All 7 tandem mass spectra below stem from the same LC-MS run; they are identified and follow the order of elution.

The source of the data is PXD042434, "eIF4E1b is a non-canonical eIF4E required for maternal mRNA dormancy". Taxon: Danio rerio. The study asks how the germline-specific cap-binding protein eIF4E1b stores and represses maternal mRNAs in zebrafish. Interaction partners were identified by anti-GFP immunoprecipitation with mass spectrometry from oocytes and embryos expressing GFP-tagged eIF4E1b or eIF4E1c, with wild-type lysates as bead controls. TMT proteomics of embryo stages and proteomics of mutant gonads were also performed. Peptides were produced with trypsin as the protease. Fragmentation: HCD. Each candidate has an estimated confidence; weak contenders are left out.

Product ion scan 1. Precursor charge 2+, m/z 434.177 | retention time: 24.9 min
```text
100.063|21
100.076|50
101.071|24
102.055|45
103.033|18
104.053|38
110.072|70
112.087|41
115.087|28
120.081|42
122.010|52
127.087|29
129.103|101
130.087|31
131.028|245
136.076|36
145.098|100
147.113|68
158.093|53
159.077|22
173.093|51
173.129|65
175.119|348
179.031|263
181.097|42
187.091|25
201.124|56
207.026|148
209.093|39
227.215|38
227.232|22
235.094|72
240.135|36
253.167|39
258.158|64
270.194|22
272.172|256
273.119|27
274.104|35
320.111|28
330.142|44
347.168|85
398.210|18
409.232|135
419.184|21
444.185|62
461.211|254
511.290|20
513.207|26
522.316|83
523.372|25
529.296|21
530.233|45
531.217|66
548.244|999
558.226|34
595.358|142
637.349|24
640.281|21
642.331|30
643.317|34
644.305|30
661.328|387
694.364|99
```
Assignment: GC[+45.9877]LSNGDR (very likely)
Annotated peaks:
```text
100.063|21 [?]
100.076|50 [?]
101.071|24 [?]
102.055|45 [?]
103.033|18 [?]
104.053|38 [?]
110.072|70 [?]
112.087|41 [imm(R-NH3)]
115.087|28 [?]
120.081|42 [?]
122.010|52 [?]
127.087|29 [?]
129.103|101 [?]
130.087|31 [?]
131.028|245 [?]
136.076|36 [?]
145.098|100 [?]
147.113|68 [?]
158.093|53 [y1-NH3]
159.077|22 [?]
173.093|51 [?]
173.129|65 [int LS-CO]
175.119|348 [y1]
179.031|263 [a2]
181.097|42 [?]
187.091|25 [?]
201.124|56 [int LS]
207.026|148 [b2]
209.093|39 [?]
227.215|38 [?]
227.232|22 [?]
235.094|72 [?]
240.135|36 [?]
253.167|39 [?]
258.158|64 [?]
270.194|22 [?]
272.172|256 [?]
273.119|27 [y2-NH3]
274.104|35 [?]
320.111|28 [b3]
330.142|44 [y3-NH3]
347.168|85 [y3]
398.210|18 [?]
409.232|135 [?]
419.184|21 [?]
444.185|62 [y4-NH3]
461.211|254 [y4]
511.290|20 [?]
513.207|26 [?]
522.316|83 [?]
523.372|25 [?]
529.296|21 [?]
530.233|45 [y5-H2O]
531.217|66 [y5-NH3]
548.244|999 [y5]
558.226|34 [?]
595.358|142 [?]
637.349|24 [?]
640.281|21 [?]
642.331|30 [?]
643.317|34 [y6-H2O]
644.305|30 [y6-NH3]
661.328|387 [y6]
694.364|99 [?]
```

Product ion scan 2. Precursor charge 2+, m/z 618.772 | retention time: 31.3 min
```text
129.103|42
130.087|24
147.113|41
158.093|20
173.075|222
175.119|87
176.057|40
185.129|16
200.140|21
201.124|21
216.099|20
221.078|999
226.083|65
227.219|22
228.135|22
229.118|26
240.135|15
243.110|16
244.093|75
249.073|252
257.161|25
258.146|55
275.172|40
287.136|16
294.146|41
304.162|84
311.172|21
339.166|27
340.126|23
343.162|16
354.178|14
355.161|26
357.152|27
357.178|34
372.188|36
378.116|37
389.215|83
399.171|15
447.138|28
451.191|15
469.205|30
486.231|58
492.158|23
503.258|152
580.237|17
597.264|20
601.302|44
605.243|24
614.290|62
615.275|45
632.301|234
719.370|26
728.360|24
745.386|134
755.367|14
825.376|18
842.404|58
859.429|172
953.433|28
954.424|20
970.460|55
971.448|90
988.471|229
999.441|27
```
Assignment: C[+45.9877]VENLENNQK (very likely)
Annotated peaks:
```text
129.103|42 [y1-H2O]
130.087|24 [y1-NH3]
147.113|41 [y1]
158.093|20 [?]
173.075|222 [?]
175.119|87 [?]
176.057|40 [?]
185.129|16 [?]
200.140|21 [int NL-CO]
201.124|21 [int VE-CO]
216.099|20 [int EN-CO]
221.078|999 [a2]
226.083|65 [int EN-H2O]
227.219|22 [?]
228.135|22 [int NL]
229.118|26 [int VE]
240.135|15 [?]
243.110|16 [int NQ]
244.093|75 [int EN]
249.073|252 [b2]
257.161|25 [y2-H2O]
258.146|55 [y2-NH3]
275.172|40 [y2]
287.136|16 [?]
294.146|41 [?]
304.162|84 [?]
311.172|21 [?]
339.166|27 [int ENL-H2O]
340.126|23 [?]
343.162|16 [int VEN]
354.178|14 [?]
355.161|26 [?]
357.152|27 [int NNQ]
357.178|34 [int ENL]
372.188|36 [y3-NH3]
378.116|37 [b3]
389.215|83 [y3]
399.171|15 [?]
447.138|28 [?]
451.191|15 [?]
469.205|30 [?]
486.231|58 [y4-NH3]
492.158|23 [b4]
503.258|152 [y4]
580.237|17 [?]
597.264|20 [?]
601.302|44 [?]
605.243|24 [b5]
614.290|62 [y5-H2O]
615.275|45 [y5-NH3]
632.301|234 [y5]
719.370|26 [?]
728.360|24 [y6-NH3]
745.386|134 [y6]
755.367|14 [?]
825.376|18 [?]
842.404|58 [y7-NH3]
859.429|172 [y7]
953.433|28 [?]
954.424|20 [?]
970.460|55 [y8-H2O]
971.448|90 [y8-NH3]
988.471|229 [y8]
999.441|27 [?]
```

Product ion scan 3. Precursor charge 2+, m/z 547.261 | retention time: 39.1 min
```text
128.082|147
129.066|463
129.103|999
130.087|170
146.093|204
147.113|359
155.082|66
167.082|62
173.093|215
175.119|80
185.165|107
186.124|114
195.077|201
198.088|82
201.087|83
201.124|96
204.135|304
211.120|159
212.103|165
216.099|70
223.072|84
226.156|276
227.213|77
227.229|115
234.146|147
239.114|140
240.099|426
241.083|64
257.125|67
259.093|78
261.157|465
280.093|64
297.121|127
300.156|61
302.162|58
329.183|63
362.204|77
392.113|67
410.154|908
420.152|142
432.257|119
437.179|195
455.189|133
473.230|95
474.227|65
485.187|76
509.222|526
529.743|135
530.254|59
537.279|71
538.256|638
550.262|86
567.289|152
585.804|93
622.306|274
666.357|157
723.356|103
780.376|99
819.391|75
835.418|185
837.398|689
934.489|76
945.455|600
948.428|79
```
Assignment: QQGGTLVC[+45.9877]GGK (very likely)
Annotated peaks:
```text
128.082|147 [?]
129.066|463 [?]
129.103|999 [y1-H2O]
130.087|170 [y1-NH3]
146.093|204 [?]
147.113|359 [y1]
155.082|66 [?]
167.082|62 [?]
173.093|215 [?]
175.119|80 [?]
185.165|107 [?]
186.124|114 [y2-H2O]
195.077|201 [?]
198.088|82 [int GGT-H2O]
201.087|83 [?]
201.124|96 [?]
204.135|304 [y2]
211.120|159 [?]
212.103|165 [?]
216.099|70 [int GGT]
223.072|84 [?]
226.156|276 [?]
227.213|77 [?]
227.229|115 [?]
234.146|147 [?]
239.114|140 [b2-H2O]
240.099|426 [b2-NH3]
241.083|64 [?]
257.125|67 [b2]
259.093|78 [?]
261.157|465 [y3]
280.093|64 [?]
297.121|127 [b3-NH3]
300.156|61 [?]
302.162|58 [?]
329.183|63 [int GGTL]
362.204|77 [?]
392.113|67 [?]
410.154|908 [y4]
420.152|142 [?]
432.257|119 [?]
437.179|195 [?]
455.189|133 [b5-NH3]
473.230|95 [?]
474.227|65 [y10-H2O²⁺]
485.187|76 [?]
509.222|526 [y5]
529.743|135 [?]
530.254|59 [?]
537.279|71 [?]
538.256|638 [parent-H2O²⁺]
550.262|86 [?]
567.289|152 [b6-H2O]
585.804|93 [?]
622.306|274 [y6]
666.357|157 [b7-H2O]
723.356|103 [y7]
780.376|99 [y8]
819.391|75 [y9-H2O]
835.418|185 [?]
837.398|689 [y9]
934.489|76 [?]
945.455|600 [?]
948.428|79 [y10-NH3]
```

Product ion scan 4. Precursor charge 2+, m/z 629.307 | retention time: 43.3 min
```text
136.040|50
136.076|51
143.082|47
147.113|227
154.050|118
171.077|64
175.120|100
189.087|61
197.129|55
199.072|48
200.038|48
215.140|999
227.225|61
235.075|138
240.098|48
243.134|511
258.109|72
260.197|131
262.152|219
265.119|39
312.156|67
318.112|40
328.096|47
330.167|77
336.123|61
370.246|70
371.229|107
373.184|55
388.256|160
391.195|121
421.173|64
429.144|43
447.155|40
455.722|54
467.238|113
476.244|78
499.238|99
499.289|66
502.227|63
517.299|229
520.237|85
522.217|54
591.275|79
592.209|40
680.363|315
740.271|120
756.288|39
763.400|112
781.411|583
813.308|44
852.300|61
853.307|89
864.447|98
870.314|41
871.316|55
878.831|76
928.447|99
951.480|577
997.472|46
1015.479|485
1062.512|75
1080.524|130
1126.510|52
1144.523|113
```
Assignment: LESM[+15.9949]TYEQLK (near certain)
Elemental formula: C54H88N12O20S; Intensity explained: 73%
Annotated peaks:
```text
136.040|50 [?]
136.076|51 [imm(Y)]
143.082|47 [?]
147.113|227 [y1]
154.050|118 [?]
171.077|64 [?]
175.120|100 [?]
189.087|61 [?]
197.129|55 [?]
199.072|48 [?]
200.038|48 [?]
215.140|999 [a2]
227.225|61 [?]
235.075|138 [int SM[+15.9949]]
240.098|48 [int EQ-H2O]
243.134|511 [b2]
258.109|72 [int EQ]
260.197|131 [y2]
262.152|219 [?]
265.119|39 [int TY]
312.156|67 [b3-H2O]
318.112|40 [int SM[+15.9949]T-H2O]
328.096|47 [?]
330.167|77 [b3]
336.123|61 [int SM[+15.9949]T]
370.246|70 [y3-H2O]
371.229|107 [y3-NH3]
373.184|55 [?]
388.256|160 [y3]
391.195|121 [?]
421.173|64 [int YEQ]
429.144|43 [?]
447.155|40 [?]
455.722|54 [y7-H2O²⁺]
467.238|113 [?]
476.244|78 [?]
499.238|99 [y8-H2O²⁺]
499.289|66 [y4-H2O]
502.227|63 [?]
517.299|229 [y4]
520.237|85 [?]
522.217|54 [int TYEQ]
591.275|79 [?]
592.209|40 [?]
680.363|315 [y5]
740.271|120 [?]
756.288|39 [?]
763.400|112 [y6-H2O]
781.411|583 [y6]
813.308|44 [?]
852.300|61 [?]
853.307|89 [?]
864.447|98 [y7-CH4SO]
870.314|41 [?]
871.316|55 [?]
878.831|76 [?]
928.447|99 [y7]
951.480|577 [y8-CH4SO]
997.472|46 [y8-H2O]
1015.479|485 [y8]
1062.512|75 [?]
1080.524|130 [y9-CH4SO]
1126.510|52 [y9-H2O]
1144.523|113 [y9]
```

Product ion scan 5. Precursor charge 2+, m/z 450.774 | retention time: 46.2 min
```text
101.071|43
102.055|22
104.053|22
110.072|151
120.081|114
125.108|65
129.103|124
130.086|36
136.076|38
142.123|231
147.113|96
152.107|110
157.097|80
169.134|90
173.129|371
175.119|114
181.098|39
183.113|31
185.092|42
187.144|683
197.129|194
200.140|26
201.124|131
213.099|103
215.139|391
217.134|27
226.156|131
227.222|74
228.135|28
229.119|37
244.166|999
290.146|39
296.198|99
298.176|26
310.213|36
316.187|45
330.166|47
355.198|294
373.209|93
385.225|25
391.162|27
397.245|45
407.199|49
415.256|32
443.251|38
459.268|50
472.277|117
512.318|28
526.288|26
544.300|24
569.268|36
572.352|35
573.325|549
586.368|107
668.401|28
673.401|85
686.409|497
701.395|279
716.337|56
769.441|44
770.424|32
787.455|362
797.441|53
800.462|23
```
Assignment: LTITVEPK (near certain)
Elemental formula: C41H73N9O13; Intensity explained: 69%
Annotated peaks:
```text
101.071|43 [?]
102.055|22 [imm(E)]
104.053|22 [?]
110.072|151 [?]
120.081|114 [?]
125.108|65 [?]
129.103|124 [y1-H2O]
130.086|36 [y1-NH3]
136.076|38 [?]
142.123|231 [?]
147.113|96 [y1]
152.107|110 [?]
157.097|80 [?]
169.134|90 [?]
173.129|371 [int TV-CO]
175.119|114 [?]
181.098|39 [?]
183.113|31 [int TV-H2O]
185.092|42 [?]
187.144|683 [a2]
197.129|194 [b2-H2O]
200.140|26 [?]
201.124|131 [int TV]
213.099|103 [?]
215.139|391 [b2]
217.134|27 [?]
226.156|131 [y2-H2O]
227.222|74 [?]
228.135|28 [?]
229.119|37 [int VE]
244.166|999 [y2]
290.146|39 [?]
296.198|99 [?]
298.176|26 [int TIT-H2O]
310.213|36 [b3-H2O]
316.187|45 [int TIT]
330.166|47 [int TVE]
355.198|294 [y3-H2O]
373.209|93 [y3]
385.225|25 [y7-H2O²⁺]
391.162|27 [?]
397.245|45 [?]
407.199|49 [?]
415.256|32 [int TITV]
443.251|38 [int ITVE]
459.268|50 [?]
472.277|117 [y4]
512.318|28 [?]
526.288|26 [?]
544.300|24 [?]
569.268|36 [?]
572.352|35 [?]
573.325|549 [y5]
586.368|107 [?]
668.401|28 [y6-H2O]
673.401|85 [?]
686.409|497 [y6]
701.395|279 [?]
716.337|56 [?]
769.441|44 [y7-H2O]
770.424|32 [y7-NH3]
787.455|362 [y7]
797.441|53 [?]
800.462|23 [?]
```

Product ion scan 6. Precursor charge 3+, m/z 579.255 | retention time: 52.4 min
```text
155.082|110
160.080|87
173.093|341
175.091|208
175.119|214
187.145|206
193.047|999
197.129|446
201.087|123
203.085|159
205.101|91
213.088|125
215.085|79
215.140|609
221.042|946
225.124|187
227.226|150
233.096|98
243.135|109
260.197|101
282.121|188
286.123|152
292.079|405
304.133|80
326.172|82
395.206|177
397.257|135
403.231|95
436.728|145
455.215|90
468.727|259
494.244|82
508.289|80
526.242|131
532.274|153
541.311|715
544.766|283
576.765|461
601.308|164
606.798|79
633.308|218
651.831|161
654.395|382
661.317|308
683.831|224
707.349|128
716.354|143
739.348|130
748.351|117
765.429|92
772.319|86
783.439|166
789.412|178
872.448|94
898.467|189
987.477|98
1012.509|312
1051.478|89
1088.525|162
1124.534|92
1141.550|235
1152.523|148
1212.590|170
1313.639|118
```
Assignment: C[+45.9877]AAMTAENDEIGSHIK (very likely)
Annotated peaks:
```text
155.082|110 [?]
160.080|87 [?]
173.093|341 [?]
175.091|208 [?]
175.119|214 [?]
187.145|206 [?]
193.047|999 [a2]
197.129|446 [?]
201.087|123 [?]
203.085|159 [?]
205.101|91 [?]
213.088|125 [?]
215.085|79 [?]
215.140|609 [?]
221.042|946 [b2]
225.124|187 [?]
227.226|150 [?]
233.096|98 [?]
243.135|109 [?]
260.197|101 [y2]
282.121|188 [int GSH]
286.123|152 [int AMT-H2O]
292.079|405 [b3]
304.133|80 [int AMT]
326.172|82 [?]
395.206|177 [int IGSH]
397.257|135 [y3]
403.231|95 [?]
436.728|145 [?]
455.215|90 [?]
468.727|259 [?]
494.244|82 [?]
508.289|80 [?]
526.242|131 [?]
532.274|153 [?]
541.311|715 [y5]
544.766|283 [?]
576.765|461 [?]
601.308|164 [?]
606.798|79 [y11²⁺]
633.308|218 [?]
651.831|161 [?]
654.395|382 [y6]
661.317|308 [?]
683.831|224 [?]
707.349|128 [?]
716.354|143 [?]
739.348|130 [?]
748.351|117 [?]
765.429|92 [y7-H2O]
772.319|86 [?]
783.439|166 [y7]
789.412|178 [?]
872.448|94 [?]
898.467|189 [y8]
987.477|98 [?]
1012.509|312 [y9]
1051.478|89 [?]
1088.525|162 [?]
1124.534|92 [y10-NH3]
1141.550|235 [y10]
1152.523|148 [?]
1212.590|170 [y11]
1313.639|118 [y12]
```
Apparently also in the isolation window: ELETLTDM[+15.9949]KEELDR (3+, m/z 579.95): y1 175.119, b2 243.135, y3 403.231, y4 532.274, y5 661.317, y6 789.412, y8 1051.478, y9 1152.523

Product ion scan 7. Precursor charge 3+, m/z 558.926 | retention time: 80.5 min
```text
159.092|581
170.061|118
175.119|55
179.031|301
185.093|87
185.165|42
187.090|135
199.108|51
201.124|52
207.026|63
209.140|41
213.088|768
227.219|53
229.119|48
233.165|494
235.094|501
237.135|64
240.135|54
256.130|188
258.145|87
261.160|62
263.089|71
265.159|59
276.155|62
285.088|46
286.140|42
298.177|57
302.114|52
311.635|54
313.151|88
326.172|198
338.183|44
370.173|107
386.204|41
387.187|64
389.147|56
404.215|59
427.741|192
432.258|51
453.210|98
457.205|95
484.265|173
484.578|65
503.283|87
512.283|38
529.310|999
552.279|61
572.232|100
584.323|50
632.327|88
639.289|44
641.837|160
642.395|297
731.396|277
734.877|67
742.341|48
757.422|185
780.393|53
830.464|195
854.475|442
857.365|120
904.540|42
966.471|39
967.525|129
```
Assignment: GC[+45.9877]WDSIHVVEVQEK (very likely)
Annotated peaks:
```text
159.092|581 [imm(W)]
170.061|118 [?]
175.119|55 [?]
179.031|301 [a2]
185.093|87 [?]
185.165|42 [?]
187.090|135 [?]
199.108|51 [?]
201.124|52 [?]
207.026|63 [b2]
209.140|41 [?]
213.088|768 [?]
227.219|53 [?]
229.119|48 [?]
233.165|494 [?]
235.094|501 [?]
237.135|64 [?]
240.135|54 [?]
256.130|188 [?]
258.145|87 [y2-H2O]
261.160|62 [?]
263.089|71 [?]
265.159|59 [?]
276.155|62 [y2]
285.088|46 [?]
286.140|42 [?]
298.177|57 [?]
302.114|52 [?]
311.635|54 [?]
313.151|88 [?]
326.172|198 [?]
338.183|44 [int SIH]
370.173|107 [?]
386.204|41 [y3-H2O]
387.187|64 [y3-NH3]
389.147|56 [int WDS]
404.215|59 [y3]
427.741|192 [?]
432.258|51 [?]
453.210|98 [int DSIH]
457.205|95 [?]
484.265|173 [y8²⁺]
484.578|65 [?]
503.283|87 [y4]
512.283|38 [?]
529.310|999 [?]
552.279|61 [?]
572.232|100 [?]
584.323|50 [y10²⁺]
632.327|88 [y5]
639.289|44 [?]
641.837|160 [y11²⁺]
642.395|297 [?]
731.396|277 [y6]
734.877|67 [y12²⁺]
742.341|48 [?]
757.422|185 [?]
780.393|53 [?]
830.464|195 [y7]
854.475|442 [?]
857.365|120 [?]
904.540|42 [?]
966.471|39 [?]
967.525|129 [y8]
```